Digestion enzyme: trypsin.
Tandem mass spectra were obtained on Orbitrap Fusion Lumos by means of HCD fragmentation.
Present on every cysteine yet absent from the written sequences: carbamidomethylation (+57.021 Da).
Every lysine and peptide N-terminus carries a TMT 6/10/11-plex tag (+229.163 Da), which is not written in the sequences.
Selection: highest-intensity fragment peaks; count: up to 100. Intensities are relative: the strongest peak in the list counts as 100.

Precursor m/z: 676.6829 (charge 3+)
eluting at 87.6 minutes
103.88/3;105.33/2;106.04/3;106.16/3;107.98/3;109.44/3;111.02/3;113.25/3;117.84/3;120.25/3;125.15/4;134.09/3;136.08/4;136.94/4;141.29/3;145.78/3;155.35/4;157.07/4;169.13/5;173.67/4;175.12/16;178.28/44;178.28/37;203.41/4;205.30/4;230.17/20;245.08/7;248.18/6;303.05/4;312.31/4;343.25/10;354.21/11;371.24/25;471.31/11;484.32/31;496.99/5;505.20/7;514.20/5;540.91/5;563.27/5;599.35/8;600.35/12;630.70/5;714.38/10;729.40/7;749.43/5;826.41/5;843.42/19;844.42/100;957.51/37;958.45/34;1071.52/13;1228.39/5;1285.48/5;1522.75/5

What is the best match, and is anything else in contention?
LQEEDLIDEDDIPVR
Conf.: 99%

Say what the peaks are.
y1 175.12, whole tag 230.17, int(ED) 245.08, b1 343.25, y3-NH3 354.21, y3 371.24, b2 471.31, y4 484.32, y5 599.35, b3 600.35, y6 714.38, b4 729.40, b5-H2O 826.41, y7 843.42, b5 844.42, b6 957.51, y8 958.45, y9 1071.52

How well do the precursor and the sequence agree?
Compared with the calculated m/z (676.6827), the error amounts to +0.3 ppm.

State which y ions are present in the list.
y1, y3, y4, y5, y6, y7, y8 and y9.

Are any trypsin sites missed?
The peptide contains none.